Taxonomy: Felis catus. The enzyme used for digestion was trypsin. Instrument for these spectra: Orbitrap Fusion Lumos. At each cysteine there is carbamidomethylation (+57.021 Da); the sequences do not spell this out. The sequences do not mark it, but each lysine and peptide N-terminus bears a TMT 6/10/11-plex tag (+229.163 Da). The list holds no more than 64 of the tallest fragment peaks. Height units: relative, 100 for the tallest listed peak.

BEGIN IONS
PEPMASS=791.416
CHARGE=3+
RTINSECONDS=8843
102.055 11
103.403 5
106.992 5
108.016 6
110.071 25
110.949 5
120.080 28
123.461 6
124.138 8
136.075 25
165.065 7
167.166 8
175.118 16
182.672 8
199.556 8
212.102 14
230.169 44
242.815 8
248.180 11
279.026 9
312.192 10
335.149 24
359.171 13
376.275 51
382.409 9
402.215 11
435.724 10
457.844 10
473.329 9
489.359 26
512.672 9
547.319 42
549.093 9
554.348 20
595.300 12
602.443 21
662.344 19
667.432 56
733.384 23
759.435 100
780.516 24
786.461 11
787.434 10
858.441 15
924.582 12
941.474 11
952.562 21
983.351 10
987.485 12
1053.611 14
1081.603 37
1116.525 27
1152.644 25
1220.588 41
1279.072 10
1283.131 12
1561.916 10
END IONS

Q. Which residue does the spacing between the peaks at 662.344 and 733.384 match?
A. The gap equals 71.040 and corresponds to alanine (A), which has a residue mass of 71.037.

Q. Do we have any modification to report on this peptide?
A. Yes, namely deamidation on N16.

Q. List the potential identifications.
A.
1. PGGLLLGDEAPNFEAN[+0.9840]TTIGR 99%

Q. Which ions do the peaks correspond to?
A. 175.118 = y1, 547.319 = y5, 662.344 = y6, 733.384 = y7, 1220.588 = y11, 554.348 = b4, 667.432 = b5, 780.516 = b6, 952.562 = b8, 1081.603 = b9, 1152.644 = b10, 1053.611 = a9, 359.171 = internal PNF, 102.055 = immonium E, 120.080 = immonium F, 230.169 = intact tag

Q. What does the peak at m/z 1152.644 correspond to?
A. m/z 1152.644: b10, the first 10 residues (PGGLLLGDEA), charge 1+.